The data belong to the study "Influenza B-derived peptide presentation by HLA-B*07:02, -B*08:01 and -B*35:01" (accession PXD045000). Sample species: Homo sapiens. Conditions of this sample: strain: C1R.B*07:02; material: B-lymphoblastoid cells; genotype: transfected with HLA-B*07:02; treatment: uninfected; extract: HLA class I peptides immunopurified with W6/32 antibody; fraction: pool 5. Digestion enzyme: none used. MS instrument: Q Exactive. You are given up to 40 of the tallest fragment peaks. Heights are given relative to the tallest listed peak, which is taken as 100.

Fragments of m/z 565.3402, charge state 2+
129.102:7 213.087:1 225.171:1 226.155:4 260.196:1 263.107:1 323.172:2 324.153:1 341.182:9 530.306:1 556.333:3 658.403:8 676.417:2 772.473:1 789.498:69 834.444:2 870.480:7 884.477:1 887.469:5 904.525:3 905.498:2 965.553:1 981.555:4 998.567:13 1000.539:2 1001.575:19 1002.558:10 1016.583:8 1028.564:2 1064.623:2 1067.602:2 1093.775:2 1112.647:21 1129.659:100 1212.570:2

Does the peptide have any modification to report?
Nope.

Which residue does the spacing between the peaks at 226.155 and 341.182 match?
The residue mass of aspartate (D) is 115.027, which matches the gap of 115.027.

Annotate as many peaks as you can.
- 213.087: internal PD
- 226.155: b2
- 260.196: y2
- 323.172: b3-H2O
- 324.153: b3-NH3
- 341.182: b3
- 530.306: internal PRIY
- 556.333: prec-H2O 2+
- 658.403: internal PRIYK
- 772.473: y6-NH3
- 789.498: y6
- 870.480: b7
- 904.525: y7
- 981.555: b8-NH3
- 1001.575: y8

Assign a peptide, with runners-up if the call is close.
  KPDPRIYKL - high

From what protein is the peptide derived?
Acyl-CoA dehydrogenase family member 10 (ACAD10, Q6JQN1), residues 188 to 196.

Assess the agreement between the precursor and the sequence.
m/z calculated: 565.3400. Resulting error: +0.3 ppm.

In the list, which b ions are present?
b2, b3 and b7.

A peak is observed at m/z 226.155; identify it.
The ion at m/z 226.155 is b2, corresponding to the first 2 residues (KP), charge 1+.